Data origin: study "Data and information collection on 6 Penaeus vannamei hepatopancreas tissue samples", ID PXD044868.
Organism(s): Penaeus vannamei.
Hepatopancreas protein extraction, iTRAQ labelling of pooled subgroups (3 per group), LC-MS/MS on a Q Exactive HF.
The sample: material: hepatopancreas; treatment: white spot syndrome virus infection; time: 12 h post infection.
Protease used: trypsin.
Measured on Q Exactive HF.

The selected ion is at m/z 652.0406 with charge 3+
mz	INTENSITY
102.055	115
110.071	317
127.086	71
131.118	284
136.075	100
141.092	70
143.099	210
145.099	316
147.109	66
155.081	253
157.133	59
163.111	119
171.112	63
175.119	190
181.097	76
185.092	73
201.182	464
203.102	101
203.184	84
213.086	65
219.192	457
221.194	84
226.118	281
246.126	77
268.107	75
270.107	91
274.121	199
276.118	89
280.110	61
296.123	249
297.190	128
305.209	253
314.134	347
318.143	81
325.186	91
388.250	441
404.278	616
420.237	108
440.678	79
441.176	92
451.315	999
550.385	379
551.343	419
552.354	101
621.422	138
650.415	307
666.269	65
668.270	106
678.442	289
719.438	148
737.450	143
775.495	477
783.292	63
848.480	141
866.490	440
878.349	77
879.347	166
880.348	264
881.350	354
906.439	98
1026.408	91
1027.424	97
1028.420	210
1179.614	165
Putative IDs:
* [iTRAQ8plex]-VFVSEPTDPGAVK[iTRAQ8plex] (confidence 0.99)
Mods: an iTRAQ 8-plex tag on the N-terminus and an iTRAQ 8-plex tag on K13 | Chemical formula: C75[13C]14H144N20[15N]2O26 | Calculated mass: 1953.1033 Da | Mass error: -1.7 ppm | Explained intensity: 55% | From protein: Putative filamin-A isoform X3 (C7M84_021887, A0A423U897) | Measured neutral mass: 1953.100 Da | Order taken from the database: P6-D8
Peak identities:
451.315 y(1)
404.278 b(1)
775.495 y(5)
388.250 y(5) 2+
866.490 b(5)
551.343 b(2)
550.385 y(2)
314.134 int. SEP
650.415 b(3)
678.442 y(4)
226.118 int. PGA
155.081 int. PG
305.209 tag ion
296.123 int. SEP-H2O
1179.614 b(8)
719.438 b(4)-H2O
737.450 b(4)
848.480 b(5)-H2O
621.422 y(3)
102.055 immonium E
270.107 int. DPG
325.186 int. PGAV
185.092 int. DP-CO
127.086 int. PG-CO
213.086 int. DP
171.112 int. AV